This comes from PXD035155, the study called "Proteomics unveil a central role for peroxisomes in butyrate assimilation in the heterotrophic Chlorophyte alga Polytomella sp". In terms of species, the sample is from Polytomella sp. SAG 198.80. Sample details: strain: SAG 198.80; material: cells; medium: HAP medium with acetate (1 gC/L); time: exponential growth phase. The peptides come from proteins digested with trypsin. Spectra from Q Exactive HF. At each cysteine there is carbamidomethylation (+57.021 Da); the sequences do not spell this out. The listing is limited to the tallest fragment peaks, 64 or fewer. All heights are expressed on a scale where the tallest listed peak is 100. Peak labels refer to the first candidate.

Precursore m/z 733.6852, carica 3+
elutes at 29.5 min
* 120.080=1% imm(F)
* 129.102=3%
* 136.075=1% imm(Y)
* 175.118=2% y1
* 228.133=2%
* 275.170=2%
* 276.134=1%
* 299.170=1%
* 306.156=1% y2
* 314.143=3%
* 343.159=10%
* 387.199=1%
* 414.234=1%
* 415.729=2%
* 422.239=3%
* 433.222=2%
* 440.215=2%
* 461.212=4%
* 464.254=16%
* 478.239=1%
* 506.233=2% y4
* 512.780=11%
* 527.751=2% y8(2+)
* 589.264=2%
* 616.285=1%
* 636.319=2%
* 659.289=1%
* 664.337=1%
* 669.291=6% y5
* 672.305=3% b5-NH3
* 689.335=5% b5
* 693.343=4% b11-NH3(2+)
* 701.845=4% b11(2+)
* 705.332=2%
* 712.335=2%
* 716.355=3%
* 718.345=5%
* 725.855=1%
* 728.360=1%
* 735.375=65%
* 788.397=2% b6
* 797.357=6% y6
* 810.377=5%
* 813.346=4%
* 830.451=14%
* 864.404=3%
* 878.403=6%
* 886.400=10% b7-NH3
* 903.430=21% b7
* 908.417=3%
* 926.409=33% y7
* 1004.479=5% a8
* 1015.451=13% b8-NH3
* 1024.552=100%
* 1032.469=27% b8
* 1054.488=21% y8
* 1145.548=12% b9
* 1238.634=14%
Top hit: QRQEFVDEIKEQYAEMR [confident, 99%]
PTMs: none | Chemical formula: C94H147N27O32S | Precursor error: -4.0 ppm | Matched intensity: 38% | Protein: Methionine synthase (PPAR00522_LOCUS3576, A0A7S0UST1) | Measured neutral mass: 2198.034 Da | Residues whose order the peaks leave open: Q1-F5, A14-E15